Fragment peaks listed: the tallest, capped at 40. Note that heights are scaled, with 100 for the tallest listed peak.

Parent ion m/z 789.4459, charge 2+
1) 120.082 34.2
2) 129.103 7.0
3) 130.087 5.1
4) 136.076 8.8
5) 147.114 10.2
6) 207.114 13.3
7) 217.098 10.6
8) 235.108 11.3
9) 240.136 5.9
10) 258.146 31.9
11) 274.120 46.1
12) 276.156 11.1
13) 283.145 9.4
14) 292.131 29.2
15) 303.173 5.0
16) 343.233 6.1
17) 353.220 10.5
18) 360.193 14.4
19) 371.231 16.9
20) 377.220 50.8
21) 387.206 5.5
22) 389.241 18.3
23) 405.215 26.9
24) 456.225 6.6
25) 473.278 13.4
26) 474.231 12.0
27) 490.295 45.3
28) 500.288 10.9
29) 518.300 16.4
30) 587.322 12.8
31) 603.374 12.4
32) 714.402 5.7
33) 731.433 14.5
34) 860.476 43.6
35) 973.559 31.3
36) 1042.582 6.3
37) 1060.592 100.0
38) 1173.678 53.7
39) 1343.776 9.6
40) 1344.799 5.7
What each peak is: 1060.59 [y9+], 1173.68 [y10+], 377.22 [a4+], 274.12 [b3-H2O+], 860.48 [y7+], 120.08 [F immonium], 258.15 [y2-H2O+], 973.56 [y8+], 292.13 [b3+], 405.22 [b4+], 389.24 [y3+], 371.23 [y3-H2O+], 518.30 [b5+], 731.43 [y6+], 207.11 [a2+], 587.32 [b6-H2O+], 603.37 [y5+], 235.11 [b2+], 276.16 [y2+], 500.29 [b5-H2O+], 217.10 [b2-H2O+], 147.11 [y1+], 1343.78 [y12+], 129.10 [y1-H2O+], 1042.58 [y9-H2O+], 714.40 [y6-NH3+], 387.21 [b4-H2O+], 130.09 [y1-NH3+]
Sequence: FSGLLSLEQLTLEK (confidence 0.99)
Formula: C72H120N16O23; Bonds covered: 11 of 13; Protein's organism: Homo sapiens; Measured neutral mass: 1576.877 Da; Order not shown by the fragments: F1-S2, L10-T11

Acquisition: The sample was prepared from Homo sapiens. Fragmentation = HCD.